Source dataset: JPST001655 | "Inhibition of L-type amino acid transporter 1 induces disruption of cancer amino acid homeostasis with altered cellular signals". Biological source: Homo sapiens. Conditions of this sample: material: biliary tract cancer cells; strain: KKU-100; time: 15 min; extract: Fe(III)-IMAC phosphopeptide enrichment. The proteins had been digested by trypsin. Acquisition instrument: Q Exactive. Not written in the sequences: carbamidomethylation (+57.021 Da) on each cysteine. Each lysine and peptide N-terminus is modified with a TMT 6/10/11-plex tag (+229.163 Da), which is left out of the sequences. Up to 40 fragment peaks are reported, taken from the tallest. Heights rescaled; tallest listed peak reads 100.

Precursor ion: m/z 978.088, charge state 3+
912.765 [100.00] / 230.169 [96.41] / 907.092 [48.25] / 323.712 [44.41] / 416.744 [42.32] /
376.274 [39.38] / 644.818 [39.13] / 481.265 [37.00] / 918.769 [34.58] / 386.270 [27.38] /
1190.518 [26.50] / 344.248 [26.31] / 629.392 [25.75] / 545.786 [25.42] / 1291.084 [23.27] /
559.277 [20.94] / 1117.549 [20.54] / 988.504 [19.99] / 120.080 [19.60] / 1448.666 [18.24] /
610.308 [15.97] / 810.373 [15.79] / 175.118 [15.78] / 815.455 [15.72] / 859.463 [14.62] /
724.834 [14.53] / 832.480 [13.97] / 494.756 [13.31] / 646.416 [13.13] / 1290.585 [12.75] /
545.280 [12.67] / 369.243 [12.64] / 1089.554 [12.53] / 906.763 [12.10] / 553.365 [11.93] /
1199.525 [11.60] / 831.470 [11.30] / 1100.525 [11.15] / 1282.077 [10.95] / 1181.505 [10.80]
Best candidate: RIACEEEFS[+79.9663]DS[+79.9663]EEEGEGGRK (confidence 99%)
Mods: phosphorylation on S9 and phosphorylation on S11 | Theoretical neutral mass: 2931.2401 Da | Intensity explained: 63% | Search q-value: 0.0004 | Protein match: Histone deacetylase 1 (HDAC1, Q13547) | Protein positions: 413-432 | Organism: Homo sapiens | Precursor neutral mass: 2931.242 Da
Annotation: 120.08 (Imm-F), 230.17 (tag ion), 323.71 (y4++), 376.27 (y1+), 386.27 (b1+), 416.74 (y6++), 481.27 (y7++), 494.76 (b6++), 545.79 (y8++), 553.37 (b3-NH3+), 559.28 (b7++), 610.31 (y9++), 629.39 (y4-NH3+), 644.82 (y10-H3PO4++), 646.42 (y4+), 724.83 (b10-H3PO4++), 815.46 (y6-NH3+), 831.47 (a5+), 832.48 (y6+), 859.46 (b5+), 988.50 (b6+), 1089.55 (a7+), 1100.53 (b7-NH3+), 1117.55 (b7+), 1448.67 (b10-H3PO4+)